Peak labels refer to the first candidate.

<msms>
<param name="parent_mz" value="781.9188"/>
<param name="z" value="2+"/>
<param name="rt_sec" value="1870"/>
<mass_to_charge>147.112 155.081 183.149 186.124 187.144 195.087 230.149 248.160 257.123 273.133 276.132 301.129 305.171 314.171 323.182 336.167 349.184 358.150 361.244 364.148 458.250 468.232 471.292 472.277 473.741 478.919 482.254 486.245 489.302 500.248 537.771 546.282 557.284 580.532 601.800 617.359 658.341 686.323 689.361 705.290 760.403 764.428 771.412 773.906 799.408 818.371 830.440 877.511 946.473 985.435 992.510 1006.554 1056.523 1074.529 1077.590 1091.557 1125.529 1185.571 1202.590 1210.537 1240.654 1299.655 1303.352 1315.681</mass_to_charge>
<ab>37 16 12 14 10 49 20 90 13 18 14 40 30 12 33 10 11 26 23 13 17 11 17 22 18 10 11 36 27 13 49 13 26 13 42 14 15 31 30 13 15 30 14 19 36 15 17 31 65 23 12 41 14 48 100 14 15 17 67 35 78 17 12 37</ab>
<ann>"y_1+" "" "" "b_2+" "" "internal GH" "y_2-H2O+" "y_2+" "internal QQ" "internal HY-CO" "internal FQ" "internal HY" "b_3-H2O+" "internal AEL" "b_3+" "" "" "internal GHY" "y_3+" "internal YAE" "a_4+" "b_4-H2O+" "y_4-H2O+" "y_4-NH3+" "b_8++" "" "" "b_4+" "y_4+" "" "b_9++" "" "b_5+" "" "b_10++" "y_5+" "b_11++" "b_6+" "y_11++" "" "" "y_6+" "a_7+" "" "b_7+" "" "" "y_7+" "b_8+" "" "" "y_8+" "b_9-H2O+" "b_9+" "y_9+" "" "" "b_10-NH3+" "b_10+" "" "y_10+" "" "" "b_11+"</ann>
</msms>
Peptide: KGHYAELFQQITK
Match probability: 0.99
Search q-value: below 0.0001 | Protein's organism: Flavobacterium johnsoniae | Measured neutral mass: 1561.823 Da | Order not fixed by the main ion series: K1-G2

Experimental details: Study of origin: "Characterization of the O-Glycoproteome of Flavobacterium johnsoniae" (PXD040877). The sample comes from Flavobacterium johnsoniae UW101. Recorded for this sample: strain: UW101; extract: SDS-PAGE gel bands, trypsin digest. Digested with trypsin. The mass spectrometer used for acquisition was Orbitrap Fusion Lumos.